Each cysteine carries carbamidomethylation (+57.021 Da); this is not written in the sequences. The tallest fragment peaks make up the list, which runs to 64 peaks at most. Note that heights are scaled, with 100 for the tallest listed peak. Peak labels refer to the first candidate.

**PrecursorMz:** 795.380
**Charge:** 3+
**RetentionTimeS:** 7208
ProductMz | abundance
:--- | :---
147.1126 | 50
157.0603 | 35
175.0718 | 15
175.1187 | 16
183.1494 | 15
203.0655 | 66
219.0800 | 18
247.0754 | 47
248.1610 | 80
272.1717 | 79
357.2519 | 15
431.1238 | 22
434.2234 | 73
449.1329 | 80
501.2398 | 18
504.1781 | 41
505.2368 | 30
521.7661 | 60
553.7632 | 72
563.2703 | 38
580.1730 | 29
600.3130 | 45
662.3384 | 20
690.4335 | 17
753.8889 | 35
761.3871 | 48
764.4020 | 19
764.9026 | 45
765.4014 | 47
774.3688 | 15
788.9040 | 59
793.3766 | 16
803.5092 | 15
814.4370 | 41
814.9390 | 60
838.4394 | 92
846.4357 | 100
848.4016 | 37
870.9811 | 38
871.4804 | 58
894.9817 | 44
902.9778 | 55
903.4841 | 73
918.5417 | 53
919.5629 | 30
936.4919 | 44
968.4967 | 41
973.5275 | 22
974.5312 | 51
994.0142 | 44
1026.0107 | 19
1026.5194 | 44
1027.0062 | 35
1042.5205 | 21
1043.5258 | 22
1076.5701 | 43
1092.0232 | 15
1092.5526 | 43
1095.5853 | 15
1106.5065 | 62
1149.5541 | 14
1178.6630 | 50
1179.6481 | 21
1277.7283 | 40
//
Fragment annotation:
| m/z | ion |
|---|---|
| 147.11 | y1 |
| 248.16 | y2 |
| 434.22 | y4 |
| 563.27 | y5 |
| 662.34 | y6 |
| 1092.55 | y10 |
| 761.39 | y14^2 |
| 846.44 | y16^2 |
| 902.98 | y17^2 |
| 968.50 | y18^2 |
| 1026.01 | y19^2 |
| 203.07 | b2 |
| 449.13 | b4 |
| 580.17 | b5 |
| 814.44 | y16-CH4SO^2 |
| 870.98 | y17-CH4SO^2 |
| 936.49 | y18-CH4SO^2 |
| 994.01 | y19-CH4SO^2 |
| 431.12 | b4-H2O |
| 175.07 | a2 |
| 814.94 | y16-CH4SO^2 iso1 |
| 871.48 | y17-CH4SO^2 iso1 |
| 903.48 | y17^2 iso1 |
| 1026.52 | y19^2 iso1 |
Possible sequences:
#1 SDMDMIVAGTRN(+0.98)GLLM(+15.99)VEGETK (likely)
#2 SDMDM(+15.99)IVAGTRN(+0.98)GLLMVEGETK (unlikely)
Protein match: Polyribonucleotide nucleotidyltransferase (pnp, Q6MMS2) | Neutral mass: 2383.118 Da

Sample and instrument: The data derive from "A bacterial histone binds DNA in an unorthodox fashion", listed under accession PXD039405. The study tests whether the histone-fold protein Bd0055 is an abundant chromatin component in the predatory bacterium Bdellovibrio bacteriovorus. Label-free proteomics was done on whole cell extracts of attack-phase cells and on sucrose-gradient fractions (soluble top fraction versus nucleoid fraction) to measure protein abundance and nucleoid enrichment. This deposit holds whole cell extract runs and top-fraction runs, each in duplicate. The sample: organism: Bdellovibrio bacteriovorus; material: cells; extract: whole cell extract; method: Q Exactive, HCD, 120 min gradient. The proteins were cleaved with trypsin. Fragmented by HCD.